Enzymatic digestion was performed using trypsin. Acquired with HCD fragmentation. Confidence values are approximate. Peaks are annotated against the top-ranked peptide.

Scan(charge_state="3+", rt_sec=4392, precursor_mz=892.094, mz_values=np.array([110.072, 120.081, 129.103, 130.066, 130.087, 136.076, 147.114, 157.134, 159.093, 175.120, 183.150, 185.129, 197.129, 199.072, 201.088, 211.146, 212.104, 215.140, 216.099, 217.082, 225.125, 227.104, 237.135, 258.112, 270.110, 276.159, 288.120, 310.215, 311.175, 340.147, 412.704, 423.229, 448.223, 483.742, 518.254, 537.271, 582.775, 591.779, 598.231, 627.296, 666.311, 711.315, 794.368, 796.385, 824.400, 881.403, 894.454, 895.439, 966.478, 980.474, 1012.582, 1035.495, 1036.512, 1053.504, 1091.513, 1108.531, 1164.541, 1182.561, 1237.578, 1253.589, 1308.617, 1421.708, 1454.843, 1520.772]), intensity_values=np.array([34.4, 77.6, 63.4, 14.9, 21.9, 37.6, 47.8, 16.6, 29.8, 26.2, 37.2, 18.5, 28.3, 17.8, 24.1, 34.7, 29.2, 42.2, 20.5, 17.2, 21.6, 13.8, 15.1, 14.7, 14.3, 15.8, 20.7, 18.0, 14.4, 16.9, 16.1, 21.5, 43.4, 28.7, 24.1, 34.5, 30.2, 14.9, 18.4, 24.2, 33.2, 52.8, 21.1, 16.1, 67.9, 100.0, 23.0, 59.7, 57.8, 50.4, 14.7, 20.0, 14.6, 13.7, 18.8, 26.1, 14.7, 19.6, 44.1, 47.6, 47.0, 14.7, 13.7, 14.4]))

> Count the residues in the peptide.
24 residues in total.

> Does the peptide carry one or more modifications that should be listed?
No modification to report.

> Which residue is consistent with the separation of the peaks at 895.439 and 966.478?
The two peaks differ by 71.039; this matches alanine (A), residue mass 71.037.

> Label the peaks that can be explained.
147.114: y_1
276.159: y_2
423.229: y_3
537.271: y_4
666.311: y_5
794.368: y_6
881.403: y_7
980.474: y_8
1108.531: y_9
1237.578: y_10
1308.617: y_11
1421.708: y_12
237.135: b_2
598.231: b_5
711.315: b_6
824.400: b_7
412.704: b_7^2
895.439: b_8
448.223: b_8^2
966.478: b_9
483.742: b_9^2
1053.504: b_10
1182.561: b_11
591.779: b_11^2
1253.589: b_12
627.296: b_12^2
129.103: y_1-18
130.087: y_1-17
130.066: y_2-17^2
1091.513: y_9-17
1035.495: b_10-18
518.254: b_10-18^2
1164.541: b_11-18
582.775: b_11-18^2
157.134: LA-28 internal
185.129: LA internal
199.072: SE-18 internal
201.088: EA internal
216.099: SQ internal
217.082: SE internal
258.112: EQ internal
270.110: ASE-18 internal
288.120: ASE internal
110.072: Imm-H
120.081: Imm-F

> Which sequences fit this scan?
VHDDMLLAASEALAEQVSQENFEK (prob. 99%)

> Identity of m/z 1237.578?
The peak at m/z 1237.578 is the ion y_10, which here means the last 10 residues (EQVSQENFEK), charge 1+.

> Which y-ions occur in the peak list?
y1, y2, y3, y4, y5, y6, y7, y8, y9, y10, y11 and y12.